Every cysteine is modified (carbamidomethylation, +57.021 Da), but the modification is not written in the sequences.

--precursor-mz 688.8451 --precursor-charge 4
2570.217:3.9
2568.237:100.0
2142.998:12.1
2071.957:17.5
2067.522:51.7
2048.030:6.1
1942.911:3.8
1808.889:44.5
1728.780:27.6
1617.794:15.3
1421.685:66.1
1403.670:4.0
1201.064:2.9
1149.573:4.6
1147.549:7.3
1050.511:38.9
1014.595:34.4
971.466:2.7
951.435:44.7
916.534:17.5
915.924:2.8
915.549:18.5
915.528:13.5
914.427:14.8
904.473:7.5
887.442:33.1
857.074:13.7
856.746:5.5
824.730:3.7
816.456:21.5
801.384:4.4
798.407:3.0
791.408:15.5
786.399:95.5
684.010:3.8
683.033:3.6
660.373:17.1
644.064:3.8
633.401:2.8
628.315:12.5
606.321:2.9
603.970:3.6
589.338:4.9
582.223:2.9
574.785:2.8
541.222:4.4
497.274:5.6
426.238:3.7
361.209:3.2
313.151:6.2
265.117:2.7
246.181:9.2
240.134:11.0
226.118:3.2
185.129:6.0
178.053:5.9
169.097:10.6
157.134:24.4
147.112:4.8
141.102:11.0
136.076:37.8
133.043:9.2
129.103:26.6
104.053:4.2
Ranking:
1) ALPAGSLAMIVGGHSQDPVCMAAENKK, probability 0.99
Modifications: only the fixed ones
Formula: C116H194N34O37S3
Monoisotopic mass: 2751.3506 Da
Mass error: +0.2 ppm
Intensity explained: 41%
From protein: Protein UshA (ushA, P07024)
Protein positions: 239-265
Organism: Escherichia coli
Observed mass: 2751.351 Da
Order not fixed by the main ion series: A1-L2, P3-S6, M9-I10, G12-D17, A23-K26
Assignments: [(2568.237, "y25"), (951.435, "y8"), (1050.511, "y9"), (1728.780, "y16"), (129.103, "y1-H2O"), (157.134, "a2"), (2071.957, "y19"), (660.373, "y6"), (791.408, "y7"), (914.427, "y17 2+"), (857.074, "y25 3+ iso1"), (2142.998, "y20"), (133.043, "immonium C(cam)"), (1147.549, "y10"), (313.151, "PAGS internal"), (185.129, "b2"), (497.274, "b6"), (856.746, "y25 3+"), (589.338, "y5"), (147.112, "y1"), (104.053, "immonium M"), (426.238, "PAGSL internal"), (226.118, "PAG internal")]

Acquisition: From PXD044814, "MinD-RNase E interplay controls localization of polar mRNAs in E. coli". Organism(s): Escherichia coli. Conditions of this sample: strain: chi1488 (minicell-producing); material: minicells (cell poles); extract: anti-GFP pull-down of MS2-GFP-bound RNA, on-bead tryptic digest. The peptides come from proteins digested with trypsin. The mass spectrometer used for acquisition was Q Exactive Plus. Fragment m/z values are singly charged equivalents where a charge could be assigned, and as recorded otherwise.